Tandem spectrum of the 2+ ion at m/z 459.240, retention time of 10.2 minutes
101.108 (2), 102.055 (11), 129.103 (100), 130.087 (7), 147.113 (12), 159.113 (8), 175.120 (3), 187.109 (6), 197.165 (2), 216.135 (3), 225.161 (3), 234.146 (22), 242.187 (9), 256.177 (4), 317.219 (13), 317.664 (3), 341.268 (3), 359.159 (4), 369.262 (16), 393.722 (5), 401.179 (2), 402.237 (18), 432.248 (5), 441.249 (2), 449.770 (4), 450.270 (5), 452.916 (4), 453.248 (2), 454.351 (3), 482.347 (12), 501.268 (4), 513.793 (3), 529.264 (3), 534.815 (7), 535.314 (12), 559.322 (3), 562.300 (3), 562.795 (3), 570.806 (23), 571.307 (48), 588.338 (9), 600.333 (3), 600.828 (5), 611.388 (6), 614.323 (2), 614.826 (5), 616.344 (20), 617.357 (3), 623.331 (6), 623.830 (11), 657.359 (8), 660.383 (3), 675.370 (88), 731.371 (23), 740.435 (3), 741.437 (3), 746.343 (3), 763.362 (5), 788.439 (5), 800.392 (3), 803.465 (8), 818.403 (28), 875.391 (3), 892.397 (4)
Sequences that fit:
1. VSDGVGVER (prob. 99%)
Modified residues: none | Elemental formula: C37H64N12O15 | Theoretical neutral mass: 916.4614 Da | Species: Nitratidesulfovibrio vulgaris
Annotation:
101.108 2 unknown
102.055 11 imm E
129.103 100 unknown
130.087 7 unknown
147.113 12 unknown
159.113 8 a2
175.120 3 y1
187.109 6 b2
197.165 2 unknown
216.135 3 unknown
225.161 3 unknown
234.146 22 unknown
242.187 9 unknown
256.177 4 unknown
317.219 13 unknown
317.664 3 unknown
341.268 3 unknown
359.159 4 b4
369.262 16 unknown
393.722 5 unknown
401.179 2 unknown
402.237 18 unknown
432.248 5 unknown
441.249 2 unknown
449.770 4 unknown
450.270 5 unknown
452.916 4 unknown
453.248 2 unknown
454.351 3 unknown
482.347 12 unknown
501.268 4 unknown
513.793 3 unknown
529.264 3 unknown
534.815 7 unknown
535.314 12 unknown
559.322 3 y5
562.300 3 unknown
562.795 3 unknown
570.806 23 unknown
571.307 48 unknown
588.338 9 unknown
600.333 3 unknown
600.828 5 unknown
611.388 6 unknown
614.323 2 b7
614.826 5 unknown
616.344 20 y6
617.357 3 unknown
623.331 6 unknown
623.830 11 unknown
657.359 8 unknown
660.383 3 unknown
675.370 88 unknown
731.371 23 y7
740.435 3 unknown
741.437 3 unknown
746.343 3 unknown
763.362 5 unknown
788.439 5 unknown
800.392 3 y8-H2O
803.465 8 unknown
818.403 28 y8
875.391 3 unknown
892.397 4 unknown
Looks chimeric with: LKSGVDGLK [z=2] - y1 147.11, b2 242.19, y3 317.22, y4 432.25, y6 588.34, b6 600.33, b7 657.36, y7 675.37, y8 803.47

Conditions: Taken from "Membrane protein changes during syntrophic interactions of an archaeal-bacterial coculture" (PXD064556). Species listed for the study: Nitratidesulfovibrio vulgaris str. Hildenborough and Methanococcus maripaludis S2. Conditions of this sample: material: whole cells; medium: CCMA medium, anaerobic, 37 °C; time: stationary phase. Proteins were proteolysed with trypsin. Note that the data were acquired on Orbitrap Exploris 480 with HCD fragmentation.